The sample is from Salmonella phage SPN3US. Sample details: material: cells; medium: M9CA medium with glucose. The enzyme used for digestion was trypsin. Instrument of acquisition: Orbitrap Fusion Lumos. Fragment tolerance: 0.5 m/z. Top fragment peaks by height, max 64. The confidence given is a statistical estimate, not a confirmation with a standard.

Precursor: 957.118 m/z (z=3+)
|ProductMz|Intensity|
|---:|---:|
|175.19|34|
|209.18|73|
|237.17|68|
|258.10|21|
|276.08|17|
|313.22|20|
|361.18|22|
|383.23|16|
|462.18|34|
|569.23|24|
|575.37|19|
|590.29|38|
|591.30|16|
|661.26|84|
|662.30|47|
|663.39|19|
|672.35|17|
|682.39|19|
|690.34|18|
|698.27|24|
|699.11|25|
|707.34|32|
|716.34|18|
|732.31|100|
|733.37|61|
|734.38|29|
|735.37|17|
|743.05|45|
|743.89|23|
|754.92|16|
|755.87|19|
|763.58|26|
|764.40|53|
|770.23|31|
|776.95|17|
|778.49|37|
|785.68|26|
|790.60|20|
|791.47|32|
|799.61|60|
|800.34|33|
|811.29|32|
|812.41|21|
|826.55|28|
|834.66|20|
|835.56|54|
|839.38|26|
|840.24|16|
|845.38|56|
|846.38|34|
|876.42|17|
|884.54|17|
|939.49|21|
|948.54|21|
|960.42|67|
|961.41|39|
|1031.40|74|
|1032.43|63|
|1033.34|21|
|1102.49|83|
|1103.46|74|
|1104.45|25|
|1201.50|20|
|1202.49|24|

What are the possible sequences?
LAQM[Oxidation]QQLSHQDDDAAVAADLAAQTGER (confident)

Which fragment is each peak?
y1 at 175.19, b3 at 313.22, y3 at 361.18, y4 at 462.18, y5 at 590.29, y6 at 661.26, y6 isotope at 662.30, y14^2 at 672.35, b6-18 at 698.27, b6 at 716.34, y7 at 732.31, y7 isotope at 733.37, b13-18^2 at 754.92, b14^2 at 799.61, y8 at 845.38, y8 isotope at 846.38, b16^2 at 884.54, y9 at 960.42, y9 isotope at 961.41, y10 at 1031.40, y11 at 1102.49, y12 at 1201.50

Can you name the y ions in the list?
y1, y3, y4, y5, y6, y7, y8, y9, y10, y11, y12 and y14.

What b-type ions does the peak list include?
b3, b6, b14 and b16.